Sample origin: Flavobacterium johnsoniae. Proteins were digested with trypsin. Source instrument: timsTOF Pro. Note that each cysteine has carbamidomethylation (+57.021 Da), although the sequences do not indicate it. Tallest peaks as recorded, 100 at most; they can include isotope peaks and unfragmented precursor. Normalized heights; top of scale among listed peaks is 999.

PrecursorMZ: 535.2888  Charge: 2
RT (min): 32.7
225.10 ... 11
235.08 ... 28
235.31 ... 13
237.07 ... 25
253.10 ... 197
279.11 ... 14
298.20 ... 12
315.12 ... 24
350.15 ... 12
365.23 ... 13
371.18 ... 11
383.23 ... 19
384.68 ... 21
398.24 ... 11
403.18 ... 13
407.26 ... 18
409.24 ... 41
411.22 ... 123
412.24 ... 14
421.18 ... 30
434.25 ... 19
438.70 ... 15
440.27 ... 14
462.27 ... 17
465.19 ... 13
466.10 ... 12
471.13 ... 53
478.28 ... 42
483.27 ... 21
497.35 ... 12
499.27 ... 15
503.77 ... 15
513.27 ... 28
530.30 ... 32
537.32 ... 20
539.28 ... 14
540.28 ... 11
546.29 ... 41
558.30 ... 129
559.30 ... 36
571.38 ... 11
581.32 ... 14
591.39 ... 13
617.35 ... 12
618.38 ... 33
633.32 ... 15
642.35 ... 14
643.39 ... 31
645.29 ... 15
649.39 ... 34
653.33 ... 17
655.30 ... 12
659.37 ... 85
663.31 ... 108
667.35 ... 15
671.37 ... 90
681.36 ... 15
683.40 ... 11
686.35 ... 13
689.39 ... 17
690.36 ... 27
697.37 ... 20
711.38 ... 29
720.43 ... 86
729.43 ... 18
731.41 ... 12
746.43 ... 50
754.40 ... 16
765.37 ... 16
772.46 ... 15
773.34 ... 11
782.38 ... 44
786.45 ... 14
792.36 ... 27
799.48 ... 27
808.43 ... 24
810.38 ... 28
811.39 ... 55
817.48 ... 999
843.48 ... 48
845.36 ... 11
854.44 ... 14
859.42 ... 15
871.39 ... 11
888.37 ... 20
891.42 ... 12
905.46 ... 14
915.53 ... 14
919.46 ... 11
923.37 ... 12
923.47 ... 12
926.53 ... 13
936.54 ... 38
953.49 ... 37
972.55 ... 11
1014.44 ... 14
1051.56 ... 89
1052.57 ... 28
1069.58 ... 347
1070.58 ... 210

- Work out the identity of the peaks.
  649.39: y5 | 720.43: y6 | 817.48: y7 | 409.24: y7++ | 253.10: b2 | 350.15: b3 | 421.18: b4 | 663.31: b6 | 810.38: b7 | 923.47: b8 | 799.48: y7-H2O | 936.54: y8-H2O | 235.08: b2-H2O | 403.18: b4-H2O | 645.29: b6-H2O | 792.36: b7-H2O | 905.46: b8-H2O | 225.10: a2 | 782.38: a7 | 411.22: internal-PAIE

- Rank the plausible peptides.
  1. DHPAIEFLK (almost certain, 99%)

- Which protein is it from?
  TIGR02453 family protein (SAMN05444388_103198, A0A1M5KSQ1), residues 170 to 178.

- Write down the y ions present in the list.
  y5, y6 and y7.

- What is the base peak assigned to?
  The peak at m/z 817.48 comes from y7, that is, the last 7 residues (PAIEFLK), charge 1+.

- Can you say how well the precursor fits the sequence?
  The deviation from the calculated m/z of 535.2875 is +2.5 ppm.